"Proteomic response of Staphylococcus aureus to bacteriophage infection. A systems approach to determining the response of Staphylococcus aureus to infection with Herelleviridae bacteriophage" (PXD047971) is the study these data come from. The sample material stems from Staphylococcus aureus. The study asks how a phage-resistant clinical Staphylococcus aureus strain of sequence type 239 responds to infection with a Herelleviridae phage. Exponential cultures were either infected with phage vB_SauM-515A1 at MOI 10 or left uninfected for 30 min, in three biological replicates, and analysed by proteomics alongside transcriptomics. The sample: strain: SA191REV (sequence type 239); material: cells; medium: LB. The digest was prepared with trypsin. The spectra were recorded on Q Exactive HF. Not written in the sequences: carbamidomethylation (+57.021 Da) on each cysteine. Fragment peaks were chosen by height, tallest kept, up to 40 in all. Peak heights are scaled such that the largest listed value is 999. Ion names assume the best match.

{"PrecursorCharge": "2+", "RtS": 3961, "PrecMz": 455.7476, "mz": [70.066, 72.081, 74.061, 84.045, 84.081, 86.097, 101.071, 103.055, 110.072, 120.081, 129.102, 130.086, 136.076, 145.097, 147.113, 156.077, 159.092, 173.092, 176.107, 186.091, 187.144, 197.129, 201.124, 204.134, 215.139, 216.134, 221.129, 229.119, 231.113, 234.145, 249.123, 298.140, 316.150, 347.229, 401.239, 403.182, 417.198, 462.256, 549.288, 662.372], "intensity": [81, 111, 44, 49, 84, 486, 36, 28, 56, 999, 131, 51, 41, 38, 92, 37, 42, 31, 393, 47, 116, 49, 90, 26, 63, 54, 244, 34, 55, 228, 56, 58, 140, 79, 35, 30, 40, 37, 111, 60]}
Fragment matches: 147.113 (y1 +K), 234.145 (y2 +S), 347.229 (y3 +I), 462.256 (y4 +D), 549.288 (y5 +S), 662.372 (y6 +I), 249.123 (b2 +FT), 129.102 (y1-H2O), 130.086 (y1-NH3), 216.134 (y2-H2O), 231.113 (b2-H2O), 221.129 (a2), 187.144 (internal TI-CO), 197.129 (internal TI-H2O), 201.124 (internal IS), 215.139 (internal TI), 229.119 (internal DI), 298.140 (internal ISD-H2O), 316.150 (internal ISD), 403.182 (internal SDIS), 417.198 (internal TISD), 74.061 (immonium T), 84.081 (immonium K-NH3), 86.097 (immonium L/I), 120.081 (immonium F)
Best candidate: FTISDISK
Confidence: almost certain, 99%
PTMs: none
Calculated mass: 909.4807 Da
Matched intensity: 77%
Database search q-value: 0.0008
Neutral mass: 909.481 Da